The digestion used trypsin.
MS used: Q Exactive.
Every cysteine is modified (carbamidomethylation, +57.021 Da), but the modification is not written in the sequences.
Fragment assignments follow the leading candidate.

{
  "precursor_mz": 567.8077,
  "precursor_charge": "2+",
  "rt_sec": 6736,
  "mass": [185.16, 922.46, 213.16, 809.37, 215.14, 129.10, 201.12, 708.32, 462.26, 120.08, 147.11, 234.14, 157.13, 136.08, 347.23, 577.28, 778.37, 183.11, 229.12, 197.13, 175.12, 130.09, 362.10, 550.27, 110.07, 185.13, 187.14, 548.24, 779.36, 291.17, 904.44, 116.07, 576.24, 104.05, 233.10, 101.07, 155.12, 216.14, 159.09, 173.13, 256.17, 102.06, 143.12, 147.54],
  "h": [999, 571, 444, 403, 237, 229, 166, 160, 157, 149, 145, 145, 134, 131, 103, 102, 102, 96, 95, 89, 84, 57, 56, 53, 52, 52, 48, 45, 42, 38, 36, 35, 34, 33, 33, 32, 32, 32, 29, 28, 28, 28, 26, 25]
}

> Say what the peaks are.
147.11 → y1
234.14 → y2
347.23 → y3
462.26 → y4
577.28 → y5
708.32 → y6
809.37 → y7
922.46 → y8
213.16 → b2
129.10 → y1-H2O
130.09 → y1-NH3
216.14 → y2-H2O
904.44 → y8-H2O
185.16 → a2
173.13 → internal LS-CO
183.11 → internal LS-H2O
187.14 → internal LT-CO
197.13 → internal LT-H2O
201.12 → internal LS
215.14 → internal LT
229.12 → internal DL
233.10 → internal TM
362.10 → internal MDD
104.05 → M immonium

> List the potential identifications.
1. LVLTMDDLSK (confidence 99%)

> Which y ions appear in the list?
y1, y2, y3, y4, y5, y6, y7 and y8.

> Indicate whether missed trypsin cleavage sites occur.
No.

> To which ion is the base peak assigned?
m/z 185.16 represents a2, namely the first 2 residues (LV), charge 1+, minus CO.

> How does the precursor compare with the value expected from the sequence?
The calculated m/z is 567.8074, so the error is +0.6 ppm.